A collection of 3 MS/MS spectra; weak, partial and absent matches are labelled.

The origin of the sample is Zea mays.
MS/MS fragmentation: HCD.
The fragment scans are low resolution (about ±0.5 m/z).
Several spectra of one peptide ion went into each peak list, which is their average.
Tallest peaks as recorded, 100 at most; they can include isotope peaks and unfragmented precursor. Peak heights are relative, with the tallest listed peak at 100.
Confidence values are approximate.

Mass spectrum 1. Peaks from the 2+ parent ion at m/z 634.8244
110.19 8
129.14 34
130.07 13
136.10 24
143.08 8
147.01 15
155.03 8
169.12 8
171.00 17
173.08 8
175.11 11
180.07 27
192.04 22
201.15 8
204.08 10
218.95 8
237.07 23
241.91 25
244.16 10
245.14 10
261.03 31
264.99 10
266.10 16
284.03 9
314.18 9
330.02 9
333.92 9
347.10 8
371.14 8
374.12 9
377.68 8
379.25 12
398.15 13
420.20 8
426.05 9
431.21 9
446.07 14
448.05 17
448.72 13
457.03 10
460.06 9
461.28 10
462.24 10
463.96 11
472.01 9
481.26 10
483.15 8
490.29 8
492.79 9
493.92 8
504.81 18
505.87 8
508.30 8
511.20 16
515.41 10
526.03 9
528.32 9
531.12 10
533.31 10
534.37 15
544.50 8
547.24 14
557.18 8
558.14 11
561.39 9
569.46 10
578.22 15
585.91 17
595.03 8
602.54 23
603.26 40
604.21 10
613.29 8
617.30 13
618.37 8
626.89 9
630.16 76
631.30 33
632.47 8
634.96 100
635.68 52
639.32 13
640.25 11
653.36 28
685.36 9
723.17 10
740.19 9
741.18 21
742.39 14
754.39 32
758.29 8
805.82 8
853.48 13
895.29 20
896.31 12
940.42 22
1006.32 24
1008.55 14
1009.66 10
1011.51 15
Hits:
1) IM[+15.9949]IHQPSGGAGGK | 99%
Intensity explained: 21%
Ions assigned: 147.01 -> y1 | 204.08 -> y2 | 261.03 -> y3 or b2 | 371.14 -> y5-H2O | 374.12 -> b3 | 446.07 -> y6 | 483.15 -> a4 | 504.81 -> y11^2+ or b10^2+ | 511.20 -> b4 | 533.31 -> y7 or b11^2+ | 578.22 -> y12^2+ | 630.16 -> y8 | 631.30 -> y8 13C | 639.32 -> b5 | 758.29 -> y9 | 895.29 -> y10 | 896.31 -> y10 13C

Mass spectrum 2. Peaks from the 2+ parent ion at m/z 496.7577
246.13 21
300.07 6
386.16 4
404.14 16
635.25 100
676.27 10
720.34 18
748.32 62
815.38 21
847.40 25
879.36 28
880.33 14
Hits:
1) IGM[+15.9949]SALADAK | 60%
Ions assigned: 300.07 -> b3-H2O | 386.16 -> y4-H2O | 404.14 -> y4 | 879.36 -> y9 | 880.33 -> y9 13C

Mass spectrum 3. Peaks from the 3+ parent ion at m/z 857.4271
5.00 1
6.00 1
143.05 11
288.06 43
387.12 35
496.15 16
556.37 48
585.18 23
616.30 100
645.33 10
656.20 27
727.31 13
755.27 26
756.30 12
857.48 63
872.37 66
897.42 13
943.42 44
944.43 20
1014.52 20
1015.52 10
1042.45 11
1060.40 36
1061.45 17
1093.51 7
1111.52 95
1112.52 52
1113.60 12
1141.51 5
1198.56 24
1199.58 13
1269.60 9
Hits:
1) FASVPC[+57.0215]GGGGVAVAAASPAAGGAAPTAEAK | 90%
Intensity explained: 68%
Ions assigned: 288.06 -> b3-H2O | 387.12 -> b4-H2O | 556.37 -> y13^2+ | 616.30 -> y6 | 872.37 -> y10 | 943.42 -> y11 | 944.43 -> y11 13C | 1014.52 -> y12 | 1015.52 -> y12 13C | 1042.45 -> b12-H2O | 1060.40 -> b12 | 1061.45 -> b12 13C | 1093.51 -> y13-H2O | 1111.52 -> y13 | 1141.51 -> b13-H2O | 1198.56 -> y14 | 1199.58 -> y14 13C | 1269.60 -> y15